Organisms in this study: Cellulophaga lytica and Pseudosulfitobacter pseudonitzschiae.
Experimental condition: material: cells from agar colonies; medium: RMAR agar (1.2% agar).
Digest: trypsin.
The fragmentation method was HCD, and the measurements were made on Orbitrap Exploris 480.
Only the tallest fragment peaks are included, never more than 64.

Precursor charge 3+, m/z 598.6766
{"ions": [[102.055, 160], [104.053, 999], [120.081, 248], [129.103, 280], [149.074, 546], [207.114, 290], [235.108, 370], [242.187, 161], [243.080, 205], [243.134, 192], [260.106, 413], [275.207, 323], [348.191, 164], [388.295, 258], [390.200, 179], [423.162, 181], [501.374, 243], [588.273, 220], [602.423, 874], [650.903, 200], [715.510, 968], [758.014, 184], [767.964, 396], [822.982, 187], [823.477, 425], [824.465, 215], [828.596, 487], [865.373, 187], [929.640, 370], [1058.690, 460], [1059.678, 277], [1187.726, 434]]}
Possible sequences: {"MQSFLEETLLTIIKK": 0.99}
Modifications: none; Elemental formula: C82H140N18O24S; Error: +4.0 ppm; Neutral mass: 1793.008 Da; Residues whose order the peaks leave open: M1-Q2, S3-F4
Interpreted peaks:
102.055: Imm-E
104.053: Imm-M
120.081: Imm-F
129.103: y1-18
207.114: int(SF-28)
235.108: int(SF)
242.187: int(IK)
243.080: b2-17
243.134: int(LE)
260.106: b2
275.207: y2
348.191: int(SFL)
388.295: y3
390.200: int(FLE)
501.374: y4
602.423: y5
650.903: y11^2+
715.510: y6
767.964: y13^2+
822.982: y14-18^2+
823.477: y14-17^2+
824.465: b14^2+
828.596: y7
865.373: b7
929.640: y8
1058.690: y9
1187.726: y10